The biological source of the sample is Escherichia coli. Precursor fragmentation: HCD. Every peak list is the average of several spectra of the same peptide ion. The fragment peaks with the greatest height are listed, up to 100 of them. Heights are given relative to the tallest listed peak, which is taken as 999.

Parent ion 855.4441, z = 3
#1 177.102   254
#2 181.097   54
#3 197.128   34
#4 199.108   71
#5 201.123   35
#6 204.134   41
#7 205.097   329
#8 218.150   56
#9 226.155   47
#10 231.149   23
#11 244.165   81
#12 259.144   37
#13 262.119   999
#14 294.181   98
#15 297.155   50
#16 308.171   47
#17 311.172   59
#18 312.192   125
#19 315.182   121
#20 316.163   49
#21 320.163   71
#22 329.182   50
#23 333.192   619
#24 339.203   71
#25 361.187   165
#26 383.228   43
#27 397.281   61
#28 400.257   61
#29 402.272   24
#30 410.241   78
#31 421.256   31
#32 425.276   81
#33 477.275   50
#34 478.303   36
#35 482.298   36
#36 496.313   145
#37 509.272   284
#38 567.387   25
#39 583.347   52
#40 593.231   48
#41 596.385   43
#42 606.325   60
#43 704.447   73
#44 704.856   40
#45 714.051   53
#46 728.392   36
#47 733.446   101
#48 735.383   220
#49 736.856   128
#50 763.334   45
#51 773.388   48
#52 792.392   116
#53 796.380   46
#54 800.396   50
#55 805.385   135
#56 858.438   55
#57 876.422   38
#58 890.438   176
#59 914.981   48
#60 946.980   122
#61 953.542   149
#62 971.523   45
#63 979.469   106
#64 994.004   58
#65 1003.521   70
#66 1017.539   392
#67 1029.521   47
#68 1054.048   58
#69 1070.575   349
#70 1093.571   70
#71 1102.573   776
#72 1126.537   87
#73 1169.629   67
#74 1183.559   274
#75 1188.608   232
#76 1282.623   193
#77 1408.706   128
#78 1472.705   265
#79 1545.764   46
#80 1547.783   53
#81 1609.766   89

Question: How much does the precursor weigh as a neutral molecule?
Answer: 2563.310 Da [(m/z − 1.00728) × 3].

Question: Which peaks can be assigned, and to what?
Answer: y2 +AK at 218.15; y4 +AI at 402.27; y6 +GM[Oxidation] at 606.33; y8 +GE at 792.39; y10 +PK at 1017.54; y10^2 at 509.27; y14 at 1472.71; y14^2 at 736.86; y15 +H at 1609.77; y15^2 at 805.39; y17^2 +AV at 890.44; y18^2 +I at 946.98; y19^2 +L at 1003.52; y20^2 +T at 1054.05; y21^2 +P at 1102.57; b2 +GF at 205.10; b3 +G at 262.12; b4 +V at 361.19; b15 at 1547.78; y2-NH3 at 201.12; y8-CH4SO at 728.39; y10-CH4SO at 953.54; y10-CH4SO^2 at 477.28; y14-CH4SO at 1408.71; y14-CH4SO^2 at 704.86; y15-CH4SO at 1545.76; y15-CH4SO^2 at 773.39; y15-H2O^2 at 796.38; y17-CH4SO^2 at 858.44; y18-CH4SO^2 at 914.98; y19-CH4SO^2 at 971.52; y21-CH4SO^2 at 1070.58; y21-H2O^2 at 1093.57; a2 at 177.10; a4 at 333.19; internal PT-H2O at 181.10; internal VP at 197.13; internal PT at 199.11; internal PK at 226.16; internal PTL-H2O at 294.18; internal AVH at 308.17; internal PTL at 312.19; internal LIAV at 397.28; internal IAVH at 421.26; internal PTLI at 425.28; internal PTLIA at 496.31

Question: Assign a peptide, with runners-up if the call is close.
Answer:
1. GFGVPTLIAVHPENDPKGEGM[Oxidation]AIAK - 0.99

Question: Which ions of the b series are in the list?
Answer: b2, b3, b4 and b15.